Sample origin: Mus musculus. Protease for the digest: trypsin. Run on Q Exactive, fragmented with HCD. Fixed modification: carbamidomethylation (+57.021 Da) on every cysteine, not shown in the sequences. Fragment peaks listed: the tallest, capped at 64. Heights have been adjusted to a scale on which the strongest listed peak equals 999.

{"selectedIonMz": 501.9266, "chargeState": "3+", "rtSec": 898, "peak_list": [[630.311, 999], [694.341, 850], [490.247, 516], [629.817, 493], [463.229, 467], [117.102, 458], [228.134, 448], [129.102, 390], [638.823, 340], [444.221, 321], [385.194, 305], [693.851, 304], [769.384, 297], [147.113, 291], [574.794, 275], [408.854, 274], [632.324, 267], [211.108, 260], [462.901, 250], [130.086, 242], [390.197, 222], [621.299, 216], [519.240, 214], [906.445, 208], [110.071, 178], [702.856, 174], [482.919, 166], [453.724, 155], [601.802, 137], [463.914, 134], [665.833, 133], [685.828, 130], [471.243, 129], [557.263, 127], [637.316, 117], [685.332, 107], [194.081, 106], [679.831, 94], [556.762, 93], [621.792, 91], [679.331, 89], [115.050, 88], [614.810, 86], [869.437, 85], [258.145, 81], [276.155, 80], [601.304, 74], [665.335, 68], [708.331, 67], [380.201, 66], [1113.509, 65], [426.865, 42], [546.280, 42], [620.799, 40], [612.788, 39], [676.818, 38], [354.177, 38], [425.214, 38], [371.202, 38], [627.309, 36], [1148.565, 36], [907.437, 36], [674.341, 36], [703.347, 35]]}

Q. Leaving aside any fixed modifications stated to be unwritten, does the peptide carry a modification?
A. Yes. The peptide carries the following: a diglycine remnant of ubiquitin on K4.

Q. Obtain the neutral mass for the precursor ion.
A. Mass (neutral) 1502.758 Da, computed as (m/z − 1.00728) × 3.

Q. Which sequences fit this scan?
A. VQQK[GG]HHLENEK
Chance of being right: 0.99

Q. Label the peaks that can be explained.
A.
immonium H: 110.071
y1-H2O+: 129.102
y1-NH3+: 130.086
y1+: 147.113
b2-NH3+: 211.108
b2+: 228.134
y2-H2O+: 258.145
y2+: 276.155
int QK[GG]: 371.202
int K[GG]H: 380.201
y6++: 385.194
y3+: 390.197
y7++: 453.724
y4+: 519.240
y8++: 574.794
b9++: 614.810
y9-H2O++: 629.817
y9-NH3++: 630.311
y5+: 632.324
y9++: 638.823
b10++: 679.331
b10++ isotope: 679.831
y10-H2O++: 693.851
y10-NH3++: 694.341
y10++: 702.856
y6+: 769.384
y7+: 906.445
y8+: 1148.565

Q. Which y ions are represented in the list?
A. y1, y2, y3, y4, y5, y6, y7, y8, y9 and y10.

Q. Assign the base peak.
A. The peak at m/z 630.311 is the ion y9-NH3++, which here means the last 9 residues (QKHHLENEK), charge 2+ after loss of ammonia.

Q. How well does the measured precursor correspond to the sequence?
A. m/z calculated: 501.9269. Resulting error: -0.7 ppm.